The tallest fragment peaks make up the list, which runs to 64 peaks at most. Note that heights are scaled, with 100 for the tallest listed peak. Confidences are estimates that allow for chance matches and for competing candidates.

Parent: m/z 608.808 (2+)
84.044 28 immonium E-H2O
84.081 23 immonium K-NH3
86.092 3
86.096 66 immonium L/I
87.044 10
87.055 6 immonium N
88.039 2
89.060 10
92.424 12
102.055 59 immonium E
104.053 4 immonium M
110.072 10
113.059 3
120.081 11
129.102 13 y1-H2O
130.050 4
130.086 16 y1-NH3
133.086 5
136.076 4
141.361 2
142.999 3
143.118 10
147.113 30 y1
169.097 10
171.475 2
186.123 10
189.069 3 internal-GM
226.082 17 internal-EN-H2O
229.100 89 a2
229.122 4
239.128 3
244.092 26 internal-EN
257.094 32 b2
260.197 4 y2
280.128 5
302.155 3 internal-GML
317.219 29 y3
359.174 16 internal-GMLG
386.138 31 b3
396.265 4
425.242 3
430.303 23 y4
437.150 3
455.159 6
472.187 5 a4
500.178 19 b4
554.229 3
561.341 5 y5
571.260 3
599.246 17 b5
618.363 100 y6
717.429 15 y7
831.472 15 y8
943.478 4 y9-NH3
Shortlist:
- C[Pyro-carbamidomethyl]LENVGMLGIK - 0.75
- other - 0.25
Observed mass: 1215.601 Da

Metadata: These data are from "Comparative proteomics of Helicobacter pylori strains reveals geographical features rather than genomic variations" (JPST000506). Sample conditions: organism: Helicobacter pylori. Peptides were produced with trypsin as the protease.